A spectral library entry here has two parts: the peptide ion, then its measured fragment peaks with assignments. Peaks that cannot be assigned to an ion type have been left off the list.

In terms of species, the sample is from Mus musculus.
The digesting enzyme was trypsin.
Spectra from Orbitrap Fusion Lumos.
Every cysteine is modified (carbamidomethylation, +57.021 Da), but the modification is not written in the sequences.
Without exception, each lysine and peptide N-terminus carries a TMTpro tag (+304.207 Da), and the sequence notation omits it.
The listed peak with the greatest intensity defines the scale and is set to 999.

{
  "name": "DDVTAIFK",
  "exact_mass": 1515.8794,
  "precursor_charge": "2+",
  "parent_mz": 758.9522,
  "mass_to_charge": [120.081,305.217,420.245,451.322,535.270,598.392,634.341,711.480,717.381,735.389,778.427,782.517,788.412,806.423,883.566,919.511,1066.570],
  "h": [163,305,355,623,967,655,329,283,198,594,173,206,211,999,181,562,114],
  "ann": ["imm. F","whole tag","b1","y1","b2","y2","b3","y3","b4-H2O","b4","a5","y4","b5-H2O","b5","y5","b6","b7"]
}
Conf.: 99%

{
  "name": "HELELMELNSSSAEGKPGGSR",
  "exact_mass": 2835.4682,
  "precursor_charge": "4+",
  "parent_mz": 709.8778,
  "mass_to_charge": [102.056,110.072,175.120,215.141,221.642,243.136,261.092,286.164,305.216,342.706,407.227,442.276,463.769,473.251,571.319,625.346,684.412,712.381,769.406,813.442,825.936,926.528],
  "h": [110,387,141,110,104,77,85,391,160,268,999,240,375,178,335,76,116,135,210,328,90,90],
  "ann": ["imm. E","imm. H","y1","int EL-CO","b1(2+)","int EL","int ME","b2(2+)","whole tag","b3(2+)","b4(2+)","b1","b5(2+)","y5","b2","y10(2+)","b3","y12(2+)","y13(2+)","b4","y14(2+)","b5"]
}
Conf.: 99%

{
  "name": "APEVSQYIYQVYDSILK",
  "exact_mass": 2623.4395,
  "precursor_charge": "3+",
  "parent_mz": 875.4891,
  "mass_to_charge": [101.072,136.076,216.099,292.131,305.215,376.254,451.322,564.407,602.349,677.491,701.419,764.522,770.439,788.458,879.554,916.511,1042.609,1079.576],
  "h": [110,546,117,118,180,246,999,284,424,128,260,110,78,143,175,320,160,182],
  "ann": ["imm. Q","imm. Y","int SQ","int QY","whole tag","b1","y1","y2","b3","y3","b4","y4","b5-H2O","b5","y5","b6","y6","b7"]
}
Conf.: 99%

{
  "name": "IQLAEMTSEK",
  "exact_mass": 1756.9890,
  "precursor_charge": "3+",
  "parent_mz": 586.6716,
  "mass_to_charge": [101.071,102.055,104.053,171.077,189.088,201.088,233.097,305.215,390.305,418.301,451.322,546.360,562.355,580.364,631.450,659.443,667.399,730.480,768.449,831.535,859.522],
  "h": [121,193,267,55,51,106,83,138,119,590,478,999,77,212,65,579,378,417,155,56,495],
  "ann": ["imm. Q","imm. E","imm. M","int TS-H2O","int TS","int AE","int MT","whole tag","a1","b1","y1","b2","y2-H2O","y2","a3","b3","y3","b4","y4","a5","b5"]
}
Conf.: 99%

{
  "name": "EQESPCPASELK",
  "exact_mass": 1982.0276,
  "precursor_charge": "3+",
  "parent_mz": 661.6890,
  "mass_to_charge": [102.055,305.216,434.261,451.321,562.323,564.408,691.363,760.380,778.389,1035.478],
  "h": [160,333,227,999,285,368,369,192,597,204],
  "ann": ["imm. E","whole tag","b1","y1","b2","y2","b3","b4-H2O","b4","b6"]
}
Conf.: 99%